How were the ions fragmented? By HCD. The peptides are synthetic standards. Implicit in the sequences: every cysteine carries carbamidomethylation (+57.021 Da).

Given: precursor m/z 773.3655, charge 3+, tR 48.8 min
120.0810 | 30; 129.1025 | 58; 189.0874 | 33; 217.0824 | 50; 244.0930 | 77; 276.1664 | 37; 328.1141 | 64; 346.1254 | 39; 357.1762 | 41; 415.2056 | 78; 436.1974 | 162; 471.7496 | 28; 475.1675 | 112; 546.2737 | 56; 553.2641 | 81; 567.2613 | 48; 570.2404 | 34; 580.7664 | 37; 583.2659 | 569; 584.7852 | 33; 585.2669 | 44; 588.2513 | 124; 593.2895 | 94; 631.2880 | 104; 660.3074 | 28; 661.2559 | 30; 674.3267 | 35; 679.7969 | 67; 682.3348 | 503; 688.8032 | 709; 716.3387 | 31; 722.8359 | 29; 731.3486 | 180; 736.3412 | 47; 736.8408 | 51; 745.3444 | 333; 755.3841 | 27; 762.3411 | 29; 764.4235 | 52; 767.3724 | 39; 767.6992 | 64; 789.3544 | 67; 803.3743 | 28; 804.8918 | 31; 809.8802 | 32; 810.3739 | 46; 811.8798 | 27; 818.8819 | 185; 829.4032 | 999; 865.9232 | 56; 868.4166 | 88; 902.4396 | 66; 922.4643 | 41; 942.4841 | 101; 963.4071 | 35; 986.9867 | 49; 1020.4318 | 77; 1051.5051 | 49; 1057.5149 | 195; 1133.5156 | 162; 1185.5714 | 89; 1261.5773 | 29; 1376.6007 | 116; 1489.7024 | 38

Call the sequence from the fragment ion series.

Converting the precursor at m/z 773.3655 (3+) to neutral mass gives 2317.075 Da.

Stepping through the y ions from the C-terminus, beginning from water plus a proton (19.018):
y2 276.1664: +257.1486 = a gap consistent with E + K, or R + T
y3 436.1974: +160.0310 = C(+57.02)
y4 583.2659: +147.0685 = F
y5 682.3348: +99.0689 = V
y6 829.4032: +147.0684 = F
y7 942.4841: +113.0809 = L/I
y8 1057.5149: +115.0308 = D
y9 1185.5714: +128.0565 = Q
From the final y ion to the full peptide (MH+): 1132.51 = a stretch of undetermined residues

The b ladder begins at 1.007 (a proton) and is read from the N-terminus:
b2 217.0824: +216.0751 = a gap consistent with D + T, or E + S
b3 346.1254: +129.0430 = E
b4 475.1675: +129.0421 = E
b5 588.2513: +113.0838 = L/I
b7 803.3743: +215.1230 = a gap consistent with K + S
b8 963.4071: +160.0328 = C(+57.02)
b9 1020.4318: +57.0247 = G
b10 1133.5156: +113.0838 = L/I
b11 1261.5773: +128.0617 = Q
b12 1376.6007: +115.0234 = D

Combined: [gap 216.0751]EEL[gap 215.1230]CGLQDLFVFC[gap 257.1486]. These steps give only the mass of each gap. Leu and Ile weigh the same, so both are written L.

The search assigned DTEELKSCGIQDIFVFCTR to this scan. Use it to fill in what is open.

216.0751: DT, 216.075 by calculation
215.1230: KS, 215.127 by calculation
257.1486: TR, 257.149 by calculation
The peptide's calculated mass is 2317.072 Da.

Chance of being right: 99%
What each peak is: y6 829.40, b12 2+ 688.80, y4 583.27, y5 682.33, b13 2+ 745.34, y8 1057.51, b14 2+ 818.88, b10 1133.52, y3 436.20, b5 588.25, b12 1376.60, b4 475.17, b11 2+ 631.29, y7 942.48, y9 2+ 593.29, y9 1185.57, b15 2+ 868.42, y6 2+ 415.21, b9 1020.43, int QD 244.09, b12-H2O 2+ 679.80, b3-H2O 328.11, y14 2+ 865.92, b13-H2O 2+ 13C 736.84, b2 217.08, y17 2+ 1051.51, y16 2+ 986.99, b10 2+ 567.26, b13-H2O 2+ 736.34, b14-NH3 2+ 810.37, int IQD 357.18, y15 2+ 922.46, b3 346.13, y2 276.17, b8 963.41, b5-H2O 570.24, a2 189.09, b14-H2O 2+ 809.88, immonium F 120.08, b11 1261.58, b7 803.37, y7 2+ 471.75